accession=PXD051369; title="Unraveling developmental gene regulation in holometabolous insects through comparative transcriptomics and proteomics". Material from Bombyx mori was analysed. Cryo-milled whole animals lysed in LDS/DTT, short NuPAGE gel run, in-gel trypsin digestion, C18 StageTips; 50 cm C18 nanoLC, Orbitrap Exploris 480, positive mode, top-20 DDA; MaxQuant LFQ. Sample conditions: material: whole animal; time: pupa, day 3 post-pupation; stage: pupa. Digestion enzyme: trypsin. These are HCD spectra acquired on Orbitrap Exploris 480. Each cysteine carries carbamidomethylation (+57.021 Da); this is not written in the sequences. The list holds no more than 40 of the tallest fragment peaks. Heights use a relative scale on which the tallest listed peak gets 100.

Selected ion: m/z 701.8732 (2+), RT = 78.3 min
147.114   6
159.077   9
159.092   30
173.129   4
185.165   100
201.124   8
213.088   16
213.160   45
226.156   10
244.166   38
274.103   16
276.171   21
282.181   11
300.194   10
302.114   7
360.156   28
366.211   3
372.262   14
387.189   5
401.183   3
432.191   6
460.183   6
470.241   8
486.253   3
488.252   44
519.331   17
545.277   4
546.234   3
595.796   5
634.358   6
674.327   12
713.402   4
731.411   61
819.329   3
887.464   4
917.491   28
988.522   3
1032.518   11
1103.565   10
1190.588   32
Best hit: VLSADWPDFKPK
Certainty: 99%
Other possibilities: -
Modifications: none
Calculated monoisotopic mass: 1401.7293 Da
Intensity explained: 93%
Bond coverage: 10 of 11
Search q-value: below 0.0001
Species: Bombyx mori
Neutral mass: 1401.732 Da
Order not shown by the fragments: V1-L2
Annotation: [(147.114, "y1"), (159.077, "int. SA"), (159.092, "imm(W)"), (173.129, "int. LS-CO"), (185.165, "a2"), (201.124, "int. LS"), (213.088, "int. PD"), (213.160, "b2"), (226.156, "y2-H2O"), (244.166, "y2"), (274.103, "int. SAD"), (276.171, "int. FK"), (282.181, "b3-H2O"), (300.194, "b3"), (302.114, "int. DW"), (360.156, "int. PDF"), (366.211, "y6^2"), (372.262, "y3"), (387.189, "int. LSAD"), (460.183, "int. SADW"), (486.253, "b5"), (488.252, "int. PDFK"), (519.331, "y4"), (546.234, "int. WPDF"), (595.796, "y10^2"), (634.358, "y5"), (713.402, "y6-H2O"), (731.411, "y6"), (917.491, "y7"), (1032.518, "y8"), (1103.565, "y9"), (1190.588, "y10")]